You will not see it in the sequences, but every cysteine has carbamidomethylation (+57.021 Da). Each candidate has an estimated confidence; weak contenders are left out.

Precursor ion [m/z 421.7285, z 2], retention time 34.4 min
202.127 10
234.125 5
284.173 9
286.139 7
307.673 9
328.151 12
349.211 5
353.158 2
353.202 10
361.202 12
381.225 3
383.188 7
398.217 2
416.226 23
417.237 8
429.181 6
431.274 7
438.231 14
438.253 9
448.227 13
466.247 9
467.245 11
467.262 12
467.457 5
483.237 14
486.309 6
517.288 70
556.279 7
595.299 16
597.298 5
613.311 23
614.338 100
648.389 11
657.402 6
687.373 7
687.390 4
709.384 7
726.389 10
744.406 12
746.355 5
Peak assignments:
y2: 361.20
y4: 517.29
y5: 614.34
y5 2+: 307.67
b4: 383.19
What it could be:
1. DLPGVWR [possible]
2. DIPGVWR [possible]
These differ only by I and L, which have the same mass.
Measured neutral mass: 841.442 Da

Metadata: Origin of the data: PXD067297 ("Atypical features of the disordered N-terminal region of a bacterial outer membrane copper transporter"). organism=Caulobacter vibrioides NA1000. Conditions of this sample: strain: NA1000; medium: PYE. Digestion was done with trypsin. MS instrument: timsTOF Pro.